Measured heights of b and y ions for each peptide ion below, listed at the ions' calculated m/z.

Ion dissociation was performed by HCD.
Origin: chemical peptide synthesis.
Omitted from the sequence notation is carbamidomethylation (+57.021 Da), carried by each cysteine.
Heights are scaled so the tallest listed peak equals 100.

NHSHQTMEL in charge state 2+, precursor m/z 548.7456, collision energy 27
    132.102 | 14 y1+
    252.109 | 20 b2+
    261.145 | 15 y2+
    302.633 | 8 b5++
    353.157 | 60 b6++
    418.677 | 32 b7++
    476.200 | 9 b4+
    483.198 | 100 b8++
    491.724 | 8 y8++
    604.259 | 16 b5+
    705.306 | 17 b6+
    836.347 | 30 b7+
    845.382 | 14 y7+
    965.389 | 19 b8+

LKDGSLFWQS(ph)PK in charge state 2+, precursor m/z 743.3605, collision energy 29
    147.113 | 20 y1+
    242.186 | 54 b2+
    244.166 | 66 y2+
    357.213 | 33 b3+
    411.164 | 24 y3+
    501.267 | 13 b5+
    539.223 | 9 y4+
    614.351 | 13 b6+
    686.818 | 40 y11++
    725.302 | 31 y5+
    761.419 | 16 b7+
    872.370 | 38 y6+
    947.499 | 17 b8+
    985.454 | 17 y7+
    1072.486 | 12 y8+
    1129.508 | 30 y9+
    1244.535 | 100 y10+

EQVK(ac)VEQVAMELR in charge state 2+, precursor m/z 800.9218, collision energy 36
    175.119 | 47 y1+
    258.108 | 31 b2+
    288.203 | 47 y2+
    548.286 | 12 y4+
    619.323 | 40 y5+
    718.392 | 13 y6+
    846.450 | 41 y7+
    975.493 | 100 y8+
    1074.561 | 71 y9+
    1244.667 | 63 y10+
    1343.735 | 43 y11+

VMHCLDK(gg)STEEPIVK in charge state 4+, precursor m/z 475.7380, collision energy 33
    147.113 | 51 y1+
    228.663 | 45 y4++
    231.116 | 2 b2+
    246.181 | 62 y2+
    359.265 | 18 y3+
    368.175 | 18 b3+
    378.662 | 4 b6++
    456.318 | 100 y4+
    499.731 | 6 b7++
    528.206 | 14 b4+
    585.361 | 14 y5+
    593.771 | 3 b9++
    641.290 | 14 b5+
    714.403 | 13 y6+
    722.813 | 3 b11++
    756.317 | 25 b6+
    815.451 | 12 y7+
    902.483 | 11 y8+
    998.455 | 5 b7+
    1085.487 | 4 b8+

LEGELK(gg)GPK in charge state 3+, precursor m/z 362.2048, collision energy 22
    147.113 | 9 y1+
    243.134 | 63 b2+
    244.166 | 20 y2+
    272.166 | 4 y4++
    300.155 | 13 b3+
    301.187 | 100 y3+
    328.708 | 9 y5++
    392.714 | 3 b6++
    393.229 | 58 y6++
    421.740 | 79 y7++
    542.282 | 12 b5+
    543.325 | 35 y4+
    656.409 | 26 y5+
    785.452 | 17 y6+
    842.473 | 1 y7+

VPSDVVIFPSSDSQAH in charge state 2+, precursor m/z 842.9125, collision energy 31
    156.077 | 23 y1+
    197.128 | 10 b2+
    227.114 | 8 y2+
    284.160 | 4 b3+
    399.187 | 86 b4+
    442.204 | 15 y4+
    498.256 | 100 b5+
    544.754 | 4 y10++
    557.231 | 4 y5+
    597.324 | 41 b6+
    644.263 | 10 y6+
    710.408 | 20 b7+
    731.295 | 13 y7+
    793.378 | 10 y15++
    828.348 | 98 y8+
    857.477 | 11 b8+
    975.417 | 80 y9+
    1088.501 | 53 y10+
    1187.569 | 33 y11+
    1286.638 | 6 y12+
    1488.697 | 6 y14+